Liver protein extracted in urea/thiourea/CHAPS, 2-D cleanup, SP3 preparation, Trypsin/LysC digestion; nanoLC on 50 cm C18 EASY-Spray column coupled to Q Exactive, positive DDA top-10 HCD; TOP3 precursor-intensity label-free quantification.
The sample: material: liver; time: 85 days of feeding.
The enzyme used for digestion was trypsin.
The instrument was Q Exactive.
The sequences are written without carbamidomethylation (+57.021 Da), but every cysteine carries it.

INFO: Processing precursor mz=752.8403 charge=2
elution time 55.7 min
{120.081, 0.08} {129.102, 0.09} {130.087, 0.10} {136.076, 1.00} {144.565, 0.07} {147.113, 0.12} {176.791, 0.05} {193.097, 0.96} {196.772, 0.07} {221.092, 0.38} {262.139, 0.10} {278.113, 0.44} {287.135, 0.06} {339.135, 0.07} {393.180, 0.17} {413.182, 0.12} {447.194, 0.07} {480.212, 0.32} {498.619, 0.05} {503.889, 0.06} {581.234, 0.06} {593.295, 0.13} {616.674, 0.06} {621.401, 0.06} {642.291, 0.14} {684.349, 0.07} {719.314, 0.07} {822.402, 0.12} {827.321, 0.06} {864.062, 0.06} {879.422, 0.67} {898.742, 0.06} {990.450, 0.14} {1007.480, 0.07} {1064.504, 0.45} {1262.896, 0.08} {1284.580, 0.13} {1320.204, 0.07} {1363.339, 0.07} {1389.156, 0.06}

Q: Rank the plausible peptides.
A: GYGYGQGAGTLSMDK (prob. 99%)

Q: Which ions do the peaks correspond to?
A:
- y1-H2O, 129.102
- y1-NH3, 130.087
- Y immonium, 136.076
- y1, 147.113
- a2, 193.097
- b2, 221.092
- y2, 262.139
- b3, 278.113
- int. GAGT, 287.135
- y3, 393.180
- y4, 480.212
- y5, 593.295
- y8, 822.402
- y9, 879.422
- y10-NH3, 990.450
- y10, 1007.480
- y11, 1064.504
- y13, 1284.580

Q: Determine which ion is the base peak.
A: The ion at m/z 136.076 is Y immonium, corresponding to the immonium ion of tyrosine.

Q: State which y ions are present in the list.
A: y1, y2, y3, y4, y5, y8, y9, y10, y11 and y13.

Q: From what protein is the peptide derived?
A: Cysteine and glycine-rich protein 1 (csrp1a, A0A8P4K104), residues 69 to 83.

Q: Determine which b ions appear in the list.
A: b2 and b3.